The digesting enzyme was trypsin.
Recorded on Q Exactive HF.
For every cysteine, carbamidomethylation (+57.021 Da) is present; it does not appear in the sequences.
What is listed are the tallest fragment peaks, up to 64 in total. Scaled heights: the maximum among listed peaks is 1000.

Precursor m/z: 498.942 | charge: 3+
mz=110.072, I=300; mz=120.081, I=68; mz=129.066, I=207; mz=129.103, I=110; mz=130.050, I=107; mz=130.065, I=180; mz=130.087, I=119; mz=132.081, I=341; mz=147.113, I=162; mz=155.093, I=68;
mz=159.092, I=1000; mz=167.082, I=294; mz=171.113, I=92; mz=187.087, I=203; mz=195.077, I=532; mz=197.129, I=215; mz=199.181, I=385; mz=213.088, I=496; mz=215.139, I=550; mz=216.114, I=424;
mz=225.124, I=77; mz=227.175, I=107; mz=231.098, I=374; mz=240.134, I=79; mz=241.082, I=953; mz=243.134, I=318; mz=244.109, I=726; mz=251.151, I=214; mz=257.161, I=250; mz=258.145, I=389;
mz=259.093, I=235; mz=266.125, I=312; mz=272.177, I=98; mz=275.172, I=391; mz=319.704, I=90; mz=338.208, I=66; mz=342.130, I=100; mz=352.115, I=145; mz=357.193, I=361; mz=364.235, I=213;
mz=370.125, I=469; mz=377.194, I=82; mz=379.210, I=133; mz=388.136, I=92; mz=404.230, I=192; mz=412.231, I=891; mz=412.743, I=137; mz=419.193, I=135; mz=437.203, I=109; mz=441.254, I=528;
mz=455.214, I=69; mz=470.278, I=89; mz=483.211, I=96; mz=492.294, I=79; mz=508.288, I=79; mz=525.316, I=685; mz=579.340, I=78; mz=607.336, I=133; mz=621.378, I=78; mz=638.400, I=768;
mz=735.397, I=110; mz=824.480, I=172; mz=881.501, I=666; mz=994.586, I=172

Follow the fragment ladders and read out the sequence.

With m/z 498.942 and charge 3+, the precursor has a neutral mass of 1493.804 Da.

y ions, from the C-terminus, starting at water plus a proton (19.018):
y1 147.113: +128.095 = K
y2 275.172: +128.059 = Q
y3 412.231: +137.059 = H
y4 525.316: +113.085 = L/I
y5 638.400: +113.084 = L/I
y6 824.480: +186.080 = W
y7 881.501: +57.021 = G
y8 994.586: +113.085 = L/I
Last y ion to MH+: 500.23 = a gap (residues unknown)

Reading the b ions from the N-terminus, with a proton (1.007) as the start:
b2 259.093: +258.086 = a mass that would fit E + E
b3 388.136: +129.043 = E

The complement of y 994.586 lies 113.10 from b 388.136: L/I

Partial sequence: [gap 258.086]ELLGWLLHQK. Read L as L or I.

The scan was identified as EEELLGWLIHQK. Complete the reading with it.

- EE: calculated 258.085, observed 258.086
Calculated mass 1493.788 Da; observed 1493.804 Da.

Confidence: 99%
Ions assigned:
110.07 → immonium H
129.10 → y1-18
130.09 → y1-17
147.11 → y1
159.09 → immonium W
171.11 → int LG
199.18 → int LL-28
215.14 → int EL-28
216.11 → int GW-28
225.12 → int EL-18
227.18 → int LL
231.10 → a2
241.08 → b2-18
243.13 → int EL
244.11 → int GW
251.15 → int IH
257.16 → y2-18
258.15 → y2-17
259.09 → b2
266.13 → int HQ
275.17 → y2
319.70 → y5(2+)
357.19 → int LGW
364.24 → int LIH
370.13 → b3-18
379.21 → int IHQ
388.14 → b3
404.23 → y6-17(2+)
412.23 → y3
412.74 → y6(2+)
441.25 → y7(2+)
470.28 → int LLGW
483.21 → b4-18
492.29 → int LIHQ
508.29 → y4-17
525.32 → y4
621.38 → y5-17
638.40 → y5
824.48 → y6
881.50 → y7
994.59 → y8